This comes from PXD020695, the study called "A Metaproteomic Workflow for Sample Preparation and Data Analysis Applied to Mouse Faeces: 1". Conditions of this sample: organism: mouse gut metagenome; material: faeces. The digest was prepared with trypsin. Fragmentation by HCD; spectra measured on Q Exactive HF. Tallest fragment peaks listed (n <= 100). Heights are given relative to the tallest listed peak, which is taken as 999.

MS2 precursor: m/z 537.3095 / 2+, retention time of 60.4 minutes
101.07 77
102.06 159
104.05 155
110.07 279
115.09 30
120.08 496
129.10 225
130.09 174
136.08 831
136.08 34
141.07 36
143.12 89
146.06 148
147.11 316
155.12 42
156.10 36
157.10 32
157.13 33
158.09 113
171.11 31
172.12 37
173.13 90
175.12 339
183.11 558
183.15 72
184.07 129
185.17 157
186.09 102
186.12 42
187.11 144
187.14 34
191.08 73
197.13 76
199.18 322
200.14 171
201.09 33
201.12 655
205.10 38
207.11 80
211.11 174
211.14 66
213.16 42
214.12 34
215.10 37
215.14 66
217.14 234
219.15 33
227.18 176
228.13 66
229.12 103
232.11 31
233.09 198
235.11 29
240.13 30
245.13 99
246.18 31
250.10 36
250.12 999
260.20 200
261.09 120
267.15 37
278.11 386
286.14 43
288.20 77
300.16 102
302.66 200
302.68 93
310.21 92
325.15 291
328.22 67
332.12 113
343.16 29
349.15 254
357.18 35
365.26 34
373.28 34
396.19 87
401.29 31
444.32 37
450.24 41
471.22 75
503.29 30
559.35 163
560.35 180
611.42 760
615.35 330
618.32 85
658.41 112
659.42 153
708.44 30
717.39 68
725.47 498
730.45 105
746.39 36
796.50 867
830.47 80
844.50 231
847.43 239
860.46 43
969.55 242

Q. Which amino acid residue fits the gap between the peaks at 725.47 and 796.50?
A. The spacing of 71.03 matches alanine (A), whose residue mass is 71.04.

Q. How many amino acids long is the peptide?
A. 9 residues.

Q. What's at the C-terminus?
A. Arginine, symbol R.

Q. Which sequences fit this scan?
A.
1) NYANPLLLR | 99%

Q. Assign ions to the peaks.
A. 136.08 = Y immonium | 158.09 = y1-17 | 175.12 = y1 | 250.12 = a2 | 261.09 = b2-17 | 278.11 = b2 | 288.20 = y2 | 332.12 = b3-17 | 349.15 = b3 | 401.29 = y3 | 611.42 = y5 | 708.44 = y6-17 | 725.47 = y6 | 796.50 = y7

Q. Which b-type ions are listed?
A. b2 and b3.

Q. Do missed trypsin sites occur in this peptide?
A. Missed sites: 0.